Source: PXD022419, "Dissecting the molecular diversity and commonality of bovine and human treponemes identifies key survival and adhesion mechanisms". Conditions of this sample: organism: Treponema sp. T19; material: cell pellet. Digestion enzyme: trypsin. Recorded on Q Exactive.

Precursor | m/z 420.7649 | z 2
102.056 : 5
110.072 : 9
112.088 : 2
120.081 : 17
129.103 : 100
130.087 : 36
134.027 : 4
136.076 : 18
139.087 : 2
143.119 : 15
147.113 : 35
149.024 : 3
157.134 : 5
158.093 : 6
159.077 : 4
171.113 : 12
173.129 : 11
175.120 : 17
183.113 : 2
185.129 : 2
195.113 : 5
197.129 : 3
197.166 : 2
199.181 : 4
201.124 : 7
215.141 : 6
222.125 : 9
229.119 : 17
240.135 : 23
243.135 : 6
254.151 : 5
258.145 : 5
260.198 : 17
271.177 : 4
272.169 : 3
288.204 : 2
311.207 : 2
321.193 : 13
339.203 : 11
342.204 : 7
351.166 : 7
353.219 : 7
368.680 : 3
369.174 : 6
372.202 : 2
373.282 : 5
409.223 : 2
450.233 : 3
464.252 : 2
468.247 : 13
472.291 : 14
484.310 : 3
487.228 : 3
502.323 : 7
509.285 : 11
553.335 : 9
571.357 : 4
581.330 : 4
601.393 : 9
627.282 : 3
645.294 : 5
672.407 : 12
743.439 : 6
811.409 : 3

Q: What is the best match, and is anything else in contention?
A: (-17.03)-QKVEILK, 99%

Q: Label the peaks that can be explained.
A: imm. E at 102.06; y1-H2O at 129.10; y1-NH3 at 130.09; y1 at 147.11; b2-H2O at 222.13; b2 at 240.14; y2 at 260.20; a3 at 311.21; b3-H2O at 321.19; b3 at 339.20; internal VEI at 342.20; y3 at 373.28; b4-H2O at 450.23; b4 at 468.25; y4-H2O at 484.31; y4 at 502.32; a5 at 553.34; b5 at 581.33; y5 at 601.39

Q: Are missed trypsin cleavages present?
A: The count is 1, after K2.

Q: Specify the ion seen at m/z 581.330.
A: It is b5 at m/z 581.330: the first 5 residues (QKVEI), charge 1+.

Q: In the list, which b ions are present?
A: b2, b3, b4 and b5.

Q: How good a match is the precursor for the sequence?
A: Theory gives m/z 420.7631; the error is then +4.3 ppm.